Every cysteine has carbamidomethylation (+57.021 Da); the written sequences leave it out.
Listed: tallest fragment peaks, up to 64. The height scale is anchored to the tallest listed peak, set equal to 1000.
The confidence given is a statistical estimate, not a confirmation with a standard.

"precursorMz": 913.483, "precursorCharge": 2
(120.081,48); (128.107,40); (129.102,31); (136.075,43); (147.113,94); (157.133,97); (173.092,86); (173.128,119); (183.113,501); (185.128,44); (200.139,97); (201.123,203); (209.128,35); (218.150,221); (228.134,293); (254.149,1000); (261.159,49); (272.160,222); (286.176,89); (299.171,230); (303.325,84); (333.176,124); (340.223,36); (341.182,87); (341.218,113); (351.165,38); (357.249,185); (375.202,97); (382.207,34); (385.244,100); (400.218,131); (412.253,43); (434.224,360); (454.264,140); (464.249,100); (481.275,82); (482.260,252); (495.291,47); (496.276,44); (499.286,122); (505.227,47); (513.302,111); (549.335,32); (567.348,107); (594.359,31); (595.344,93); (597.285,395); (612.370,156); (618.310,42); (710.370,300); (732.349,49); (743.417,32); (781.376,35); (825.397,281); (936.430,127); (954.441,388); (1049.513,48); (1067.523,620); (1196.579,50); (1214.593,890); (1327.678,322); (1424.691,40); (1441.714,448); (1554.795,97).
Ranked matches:
1) VTALNLFLEDLYTDAK: 99%
PTMs: none
Elemental formula: C84H132N18O27
Share of listed intensity explained: 90%
Cleavages seen: 14 of 15
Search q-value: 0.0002
Neutral mass: 1824.951 Da
Stretches of unproven order: V1-T2
Fragment matches: Imm-F 120.081, y1-H2O 129.102, Imm-Y 136.075, y1 147.113, int(AL-CO) 157.133, int(TA) 173.092, a2 173.128, b2-H2O 183.113, int(AL) 185.128, y2-H2O 200.139, b2 201.123, y2 218.150, int(LN) 228.134, b3-H2O 254.149, int(LF) 261.159, b3 272.160, int(TAL) 286.176, int(ALN) 299.171, y3 333.176, int(LNL) 341.218, a4 357.249, int(NLF) 375.202, b4 385.244, int(TALN) 400.218, int(ALNL) 412.253, y4 434.224, b5-H2O 481.275, b5-NH3 482.260, b5 499.286, int(FLED) 505.227, b6-H2O 594.359, b6-NH3 595.344, y5 597.285, b6 612.370, y6 710.370, y7 825.397, y8-H2O 936.430, y8 954.441, y9-H2O 1049.513, y9 1067.523, y10-H2O 1196.579, y10 1214.593, y11 1327.678, y12-NH3 1424.691, y12 1441.714, y13 1554.795

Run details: The sample: organism: microbial mat metagenome (Epsilon- and Gammaproteobacteria); material: filamentous microbial biofilm; setting: shallow-water marine gas vent, about 3 m depth; extract: total protein, Laemmli buffer and urea, in-gel trypsin digest; method: label-free nanoLC-MS/MS, C18, Q Exactive HF, data-dependent acquisition. The protease used was trypsin.